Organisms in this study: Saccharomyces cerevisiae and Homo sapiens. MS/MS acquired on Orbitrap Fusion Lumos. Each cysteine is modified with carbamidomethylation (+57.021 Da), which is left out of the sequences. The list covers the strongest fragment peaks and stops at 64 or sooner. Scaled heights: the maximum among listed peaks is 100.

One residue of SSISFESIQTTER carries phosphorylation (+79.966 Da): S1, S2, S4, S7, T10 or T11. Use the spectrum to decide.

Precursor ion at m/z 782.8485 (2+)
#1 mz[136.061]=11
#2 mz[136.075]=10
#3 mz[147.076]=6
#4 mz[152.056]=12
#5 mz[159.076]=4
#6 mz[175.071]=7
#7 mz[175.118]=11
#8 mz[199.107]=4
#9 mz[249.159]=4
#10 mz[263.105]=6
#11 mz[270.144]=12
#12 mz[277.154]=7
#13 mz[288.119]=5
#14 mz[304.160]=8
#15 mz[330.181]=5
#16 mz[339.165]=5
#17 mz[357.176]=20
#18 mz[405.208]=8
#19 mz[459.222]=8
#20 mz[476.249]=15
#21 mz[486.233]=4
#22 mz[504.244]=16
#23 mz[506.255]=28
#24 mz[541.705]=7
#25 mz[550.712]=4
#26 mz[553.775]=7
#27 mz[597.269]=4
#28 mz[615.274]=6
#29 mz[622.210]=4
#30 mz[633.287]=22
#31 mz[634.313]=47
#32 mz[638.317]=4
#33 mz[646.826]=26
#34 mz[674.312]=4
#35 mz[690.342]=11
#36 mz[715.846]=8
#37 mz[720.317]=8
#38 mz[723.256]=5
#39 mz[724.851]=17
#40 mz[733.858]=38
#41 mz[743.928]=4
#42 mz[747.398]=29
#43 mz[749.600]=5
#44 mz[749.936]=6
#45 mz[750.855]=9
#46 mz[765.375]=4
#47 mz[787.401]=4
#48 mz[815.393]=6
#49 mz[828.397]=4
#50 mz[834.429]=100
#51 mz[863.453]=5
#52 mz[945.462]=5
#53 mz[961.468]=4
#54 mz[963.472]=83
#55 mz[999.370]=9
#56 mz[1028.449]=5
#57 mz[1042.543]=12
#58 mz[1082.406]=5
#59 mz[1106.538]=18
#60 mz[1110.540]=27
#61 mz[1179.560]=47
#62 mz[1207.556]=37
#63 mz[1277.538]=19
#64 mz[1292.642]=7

The modified residue is S4: SSIS[Phospho]FESIQTTER. The assignment to S4 agrees with b2 at 175.071 and y10 at 1277.538, while the assignment to S2 does not. b2 at 175.071 and y10 at 1277.538 can be explained by S4 but not by S1. Checked against y7 at 834.429, y8 at 963.472 and y9 at 1110.540: S4 fits, no fit for S7.

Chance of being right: 0.99
Fragment annotation:
* 147.076 = a2
* 175.071 = b2
* 175.118 = y1
* 270.144 = b3-H2O
* 304.160 = y2
* 357.176 = b4-H3PO4
* 405.208 = y3
* 504.244 = b5-H3PO4
* 506.255 = y4
* 633.287 = b6-H3PO4
* 634.313 = y5
* 646.826 = y11-H3PO4++
* 690.342 = y12-H3PO4++
* 720.317 = b7-H3PO4
* 733.858 = precursor-H3PO4++
* 747.398 = y6
* 834.429 = y7
* 945.462 = y8-H2O
* 961.468 = b9-H3PO4
* 963.472 = y8
* 1110.540 = y9
* 1179.560 = y10-H3PO4
* 1277.538 = y10